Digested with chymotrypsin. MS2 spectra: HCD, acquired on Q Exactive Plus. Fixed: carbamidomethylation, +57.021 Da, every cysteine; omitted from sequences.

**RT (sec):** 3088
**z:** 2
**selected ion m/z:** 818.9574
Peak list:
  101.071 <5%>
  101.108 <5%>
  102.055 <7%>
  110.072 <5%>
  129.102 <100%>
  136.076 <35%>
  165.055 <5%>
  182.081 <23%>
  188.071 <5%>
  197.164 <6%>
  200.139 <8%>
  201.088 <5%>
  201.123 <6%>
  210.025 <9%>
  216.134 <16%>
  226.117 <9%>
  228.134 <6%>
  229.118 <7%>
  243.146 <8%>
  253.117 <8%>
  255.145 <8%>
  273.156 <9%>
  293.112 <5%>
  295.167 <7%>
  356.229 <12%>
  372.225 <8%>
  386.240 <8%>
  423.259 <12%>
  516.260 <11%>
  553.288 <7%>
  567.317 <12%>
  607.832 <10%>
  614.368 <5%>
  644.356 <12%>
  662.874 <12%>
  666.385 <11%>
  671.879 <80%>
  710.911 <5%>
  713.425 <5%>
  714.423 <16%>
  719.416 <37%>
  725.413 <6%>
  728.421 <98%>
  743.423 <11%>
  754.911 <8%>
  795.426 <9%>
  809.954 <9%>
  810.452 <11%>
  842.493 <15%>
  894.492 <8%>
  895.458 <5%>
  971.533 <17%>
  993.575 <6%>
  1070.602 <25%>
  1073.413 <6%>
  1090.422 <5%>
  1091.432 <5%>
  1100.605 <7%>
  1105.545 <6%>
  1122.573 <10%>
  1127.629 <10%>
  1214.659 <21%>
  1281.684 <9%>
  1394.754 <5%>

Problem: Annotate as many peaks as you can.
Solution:
182.08	y1
295.17	y2
423.26	y3
567.32	y5
666.39	y6
795.43	y7
894.49	y8
1281.68	y11
754.91	y13++
243.15	b2
356.23	b3
516.26	b4
644.36	b5
743.42	b6
842.49	b7
971.53	b8
1070.60	b9
1127.63	b10
1214.66	b11
607.83	b11++
671.88	b12++
728.42	b13++
226.12	b2-NH3
725.41	b6-H2O
662.87	b12-H2O++
719.42	b13-H2O++
101.11	a1
809.95	precursor-H2O++
810.45	precursor-NH3++
200.14	NI-CO internal
201.12	VE-CO internal
216.13	SK internal
228.13	NI internal
229.12	VE internal
255.15	GSK-H2O internal
273.16	GSK internal
372.23	VGSK internal
386.24	GSKI internal
102.06	E immonium
136.08	Y immonium

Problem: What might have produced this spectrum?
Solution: KNICKVVEVGSKIY
How sure: 99%
Close rivals: none found

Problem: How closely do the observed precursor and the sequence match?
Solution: The expected m/z is 818.9582, making the error -1.0 ppm.

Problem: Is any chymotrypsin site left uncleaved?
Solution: Missed sites: 0.

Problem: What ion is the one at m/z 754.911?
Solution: The annotation at m/z 754.911 is y13++, which stands for the last 13 residues (NICKVVEVGSKIY), charge 2+.

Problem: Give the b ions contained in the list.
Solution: b2, b3, b4, b5, b6, b7, b8, b9, b10, b11, b12 and b13.